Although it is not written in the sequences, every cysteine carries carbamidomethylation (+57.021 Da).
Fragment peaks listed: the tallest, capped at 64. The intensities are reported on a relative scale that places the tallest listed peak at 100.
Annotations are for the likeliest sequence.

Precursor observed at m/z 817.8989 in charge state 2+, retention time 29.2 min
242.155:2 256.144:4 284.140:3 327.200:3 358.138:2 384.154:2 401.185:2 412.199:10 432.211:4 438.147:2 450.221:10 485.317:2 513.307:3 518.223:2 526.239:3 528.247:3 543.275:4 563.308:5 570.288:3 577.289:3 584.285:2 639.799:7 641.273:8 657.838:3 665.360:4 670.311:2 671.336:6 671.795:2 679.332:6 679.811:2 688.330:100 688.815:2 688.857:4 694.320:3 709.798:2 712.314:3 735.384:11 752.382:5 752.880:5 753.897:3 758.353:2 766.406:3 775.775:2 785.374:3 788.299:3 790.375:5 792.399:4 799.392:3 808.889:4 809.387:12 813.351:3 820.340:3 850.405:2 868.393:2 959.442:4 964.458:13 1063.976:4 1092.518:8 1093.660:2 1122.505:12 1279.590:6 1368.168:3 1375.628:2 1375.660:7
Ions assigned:
450.221  y4
563.308  y5 +I
735.384  y7 +AT
850.405  y8 +D
964.458  y9 +N
1092.518  y10 +Q
639.799  y11++ +W
1375.660  y12 +P
688.330  y12++
752.382  y13++ +K
543.275  b4
671.336  b5 +Q
785.374  b6 +N
432.211  y4-H2O
679.332  y12-H2O++
679.811  y12-NH3++
526.239  b4-NH3
584.285  b10-H2O++
808.889  precursor-H2O++
809.387  precursor-NH3++
256.144  internal PW-CO
284.140  internal PW
358.138  internal QND
412.199  internal PWQ
752.880  y13++ iso1
Best match: MKPWQNDATITSDK (99%)
Mods: none
Molecular formula: C70H111N19O24S
Calculated monoisotopic mass: 1633.7770 Da
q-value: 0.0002
Residues whose order the peaks leave open: A8-T9, T11-K14

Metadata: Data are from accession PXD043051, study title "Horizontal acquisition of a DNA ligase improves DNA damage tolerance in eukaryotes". The sample was obtained from Adineta vaga. Conditions of this sample: material: whole animal soluble protein extract. Cleavage enzyme: trypsin. The instrument was timsTOF Pro.